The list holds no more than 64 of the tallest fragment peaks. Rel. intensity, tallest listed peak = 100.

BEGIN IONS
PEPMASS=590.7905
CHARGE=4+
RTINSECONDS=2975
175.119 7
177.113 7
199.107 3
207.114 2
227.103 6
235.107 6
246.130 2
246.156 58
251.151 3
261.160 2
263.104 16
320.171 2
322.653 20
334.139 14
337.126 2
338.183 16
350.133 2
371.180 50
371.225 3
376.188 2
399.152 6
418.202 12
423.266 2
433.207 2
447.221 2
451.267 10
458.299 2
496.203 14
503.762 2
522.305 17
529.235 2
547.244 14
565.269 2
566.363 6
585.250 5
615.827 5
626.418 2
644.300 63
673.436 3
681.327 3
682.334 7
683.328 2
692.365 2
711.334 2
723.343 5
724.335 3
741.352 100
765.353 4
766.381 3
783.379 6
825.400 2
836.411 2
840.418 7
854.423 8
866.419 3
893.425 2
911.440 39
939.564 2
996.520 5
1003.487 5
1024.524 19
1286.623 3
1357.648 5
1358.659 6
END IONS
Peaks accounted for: y1+ 175.12, y2+ 246.16, y4+ 418.20, y5+ 547.24, y6+ 644.30, y6++ 322.65, y7+ 741.35, y7++ 371.18, y8+ 840.42, y9+ 1003.49, b3+ 338.18, b4+ 451.27, b5+ 522.31, b6+ 682.33, b7+ 783.38, b8+ 854.42, b9+ 911.44, b10+ 1024.52, b12+ 1286.62, b13+ 1357.65, y5-H2O+ 529.24, y7-H2O+ 723.34, y7-NH3+ 724.34, b3-H2O+ 320.17, b8-H2O+ 836.41, b9-H2O+ 893.43, b9-H2O++ 447.22, b10-H2O++ 503.76, internal PE-CO 199.11, internal AY-CO 207.11, internal PE 227.10, internal AY 235.11, internal IH 251.15, internal IF 261.16, internal FD 263.10, internal FDA 334.14, internal DAY 350.13, internal IFD 376.19, internal PEGD 399.15, internal GIFD 433.21, internal PPEGD 496.20, b13+ isotope 1358.66
Candidates, best first:
1. SIHLAC[Carbamidomethyl]TAGIFDAYVPPEGDAR | very high, 99%
Modified residues: carbamidomethylation on C6
Elemental formula: C104H158N28O33S
Calculated mass: 2359.1267 Da
Explained intensity: 89%
Backbone bonds with an ion: 17 of 21
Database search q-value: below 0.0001
From protein: Large ribosomal subunit protein mL45 (MRPL45, Q9BRJ2)
Protein's organism: Homo sapiens
Residues whose order the peaks leave open: S1-H3, F11-D12, G19-D20

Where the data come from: Organism of origin: Homo sapiens. Experimental condition: strain: HEK293T; material: cells; treatment: paclitaxel (mitotic arrest); time: mitosis; medium: DMEM with 10% fetal bovine serum; extract: anti-FLAG immunoprecipitation, in-gel digest. Digestion protease: trypsin. Fragmentation by HCD; spectra measured on Q Exactive HF.